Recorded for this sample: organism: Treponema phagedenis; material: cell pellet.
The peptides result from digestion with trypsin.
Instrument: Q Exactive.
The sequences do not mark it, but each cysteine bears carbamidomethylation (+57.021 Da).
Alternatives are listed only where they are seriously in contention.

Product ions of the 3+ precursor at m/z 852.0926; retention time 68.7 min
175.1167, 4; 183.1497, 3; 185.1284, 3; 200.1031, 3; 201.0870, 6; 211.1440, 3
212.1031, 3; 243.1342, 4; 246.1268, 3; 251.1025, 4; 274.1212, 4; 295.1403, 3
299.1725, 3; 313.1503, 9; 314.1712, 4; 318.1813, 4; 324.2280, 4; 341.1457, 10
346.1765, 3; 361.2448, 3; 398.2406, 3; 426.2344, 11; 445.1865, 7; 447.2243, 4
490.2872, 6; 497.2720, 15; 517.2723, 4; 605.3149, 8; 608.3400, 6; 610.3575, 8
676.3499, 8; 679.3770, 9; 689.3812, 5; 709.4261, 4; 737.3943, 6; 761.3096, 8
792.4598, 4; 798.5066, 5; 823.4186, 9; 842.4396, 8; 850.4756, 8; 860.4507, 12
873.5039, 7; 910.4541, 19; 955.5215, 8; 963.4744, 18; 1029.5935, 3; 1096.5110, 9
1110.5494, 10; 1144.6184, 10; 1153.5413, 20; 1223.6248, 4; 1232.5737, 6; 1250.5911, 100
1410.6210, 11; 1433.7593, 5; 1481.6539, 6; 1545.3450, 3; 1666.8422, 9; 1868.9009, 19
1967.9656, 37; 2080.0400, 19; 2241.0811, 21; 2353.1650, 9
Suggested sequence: YSIPTNLAIVACPGGESFADETIK at M+1
How sure: 90%
Calculated mass: 2552.2469 Da
Neutral mass: 2553.256 Da (M+1 peak)
Residues the ladder does not order: Y1-S2, I3-A8, I9-V10, G15-E16, T22-K24
Identified fragments: y3 (361.2448) | y4 (490.2872) | y5 (605.3149) | y6 (676.3499) | y7 (823.4186) | y8 (910.4541) | y10 (1096.5110) | y11 (1153.5413) | y12 (1250.5911) | y13 (1410.6210) | y14 (1481.6539) | b2 (251.1025) | b8 (860.4507) | y12-H2O (1232.5737) | b3-H2O (346.1765) | b8-H2O (842.4396) | b9-H2O (955.5215) | internal-IP-CO (183.1497) | internal-LA (185.1284) | internal-IP (211.1440) | internal-PGG (212.1031) | internal-PTN-H2O (295.1403) | internal-NLA (299.1725) | internal-PTN (313.1503) | internal-PGGE (341.1457) | internal-IPTN (426.2344) | internal-PTNLA (497.2720) | internal-PTNLAI (610.3575)